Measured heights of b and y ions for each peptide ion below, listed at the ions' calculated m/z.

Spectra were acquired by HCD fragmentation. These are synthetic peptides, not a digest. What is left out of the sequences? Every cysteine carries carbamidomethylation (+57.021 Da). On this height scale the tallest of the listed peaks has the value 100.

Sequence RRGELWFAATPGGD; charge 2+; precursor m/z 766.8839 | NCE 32
134.045 4 y1
191.066 2 y2
248.088 6 y3
313.210 5 b2
345.140 100 y4
370.231 2 b3
446.188 17 y5
473.256 7 b7^2
499.274 2 b4
508.775 22 b8^2
544.293 26 b9^2
594.817 36 b10^2
612.358 5 b5
643.344 4 b11^2
671.854 7 b12^2
700.365 16 b13^2
798.437 4 b6
1016.542 2 b8
1087.580 7 b9

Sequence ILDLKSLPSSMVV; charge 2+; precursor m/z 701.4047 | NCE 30
118.086 11 y1
217.155 73 y2
227.175 39 b2
342.202 34 b3
455.286 13 b4
527.811 25 b10^2
593.331 11 b11^2
619.312 32 y6
670.413 12 b6
783.497 43 b7
967.582 11 b9
1054.614 92 b10
1175.634 14 y11
1185.655 100 b11

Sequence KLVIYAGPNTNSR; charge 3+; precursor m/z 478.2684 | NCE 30
175.119 22 y1
239.124 3 y4^2
242.186 4 b2
262.151 7 y2
341.255 12 b3
344.672 100 y6^2
344.723 8 b6^2
373.183 25 y7^2
376.194 22 y3
454.339 49 b4
477.242 53 y4
490.233 6 y9^2
591.284 64 y5
617.402 69 b5
652.852 17 y12^2
688.337 45 y6
688.439 12 b6
745.359 26 y7
816.396 15 y8